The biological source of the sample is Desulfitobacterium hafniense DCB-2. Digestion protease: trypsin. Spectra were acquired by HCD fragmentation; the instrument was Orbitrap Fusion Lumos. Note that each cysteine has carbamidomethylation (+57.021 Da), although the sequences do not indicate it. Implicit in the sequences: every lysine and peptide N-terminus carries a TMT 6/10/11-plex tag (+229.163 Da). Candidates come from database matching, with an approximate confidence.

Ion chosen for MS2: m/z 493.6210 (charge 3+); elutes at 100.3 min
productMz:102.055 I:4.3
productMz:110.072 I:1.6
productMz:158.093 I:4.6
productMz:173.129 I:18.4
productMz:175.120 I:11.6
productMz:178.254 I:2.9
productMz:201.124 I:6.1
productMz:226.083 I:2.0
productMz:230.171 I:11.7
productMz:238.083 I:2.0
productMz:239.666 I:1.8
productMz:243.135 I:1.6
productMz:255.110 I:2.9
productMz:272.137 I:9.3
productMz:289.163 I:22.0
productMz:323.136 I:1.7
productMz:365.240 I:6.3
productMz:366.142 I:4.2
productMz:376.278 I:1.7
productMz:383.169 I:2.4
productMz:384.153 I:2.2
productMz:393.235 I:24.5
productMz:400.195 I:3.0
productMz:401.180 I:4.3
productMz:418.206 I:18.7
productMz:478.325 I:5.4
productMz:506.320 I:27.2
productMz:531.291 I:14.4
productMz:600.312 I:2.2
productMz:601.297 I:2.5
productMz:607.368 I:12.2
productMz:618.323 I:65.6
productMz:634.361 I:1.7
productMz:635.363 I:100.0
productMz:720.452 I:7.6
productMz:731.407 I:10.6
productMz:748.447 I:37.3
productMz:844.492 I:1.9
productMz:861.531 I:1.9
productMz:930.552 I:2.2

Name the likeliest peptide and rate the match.
YIELISIENR - 99%

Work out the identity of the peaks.
175.120 is y(1), 289.163 is y(2), 418.206 is y(3), 531.291 is y(4), 618.323 is y(5), 731.407 is y(6), 844.492 is y(7), 393.235 is b(1), 506.320 is b(2), 635.363 is b(3), 748.447 is b(4), 861.531 is b(5), 158.093 is y(1)-NH3, 272.137 is y(2)-NH3, 400.195 is y(3)-H2O, 401.180 is y(3)-NH3, 600.312 is y(5)-H2O, 601.297 is y(5)-NH3, 930.552 is b(6)-H2O, 365.240 is a(1), 478.325 is a(2), 607.368 is a(3), 720.452 is a(4), 173.129 is int(IS-CO), 201.124 is int(IS), 243.135 is int(IE), 102.055 is E immonium, 230.171 is intact tag

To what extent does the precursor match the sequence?
Error in ppm: +4.6 (calculated m/z 493.6187).

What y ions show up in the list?
y1, y2, y3, y4, y5, y6 and y7.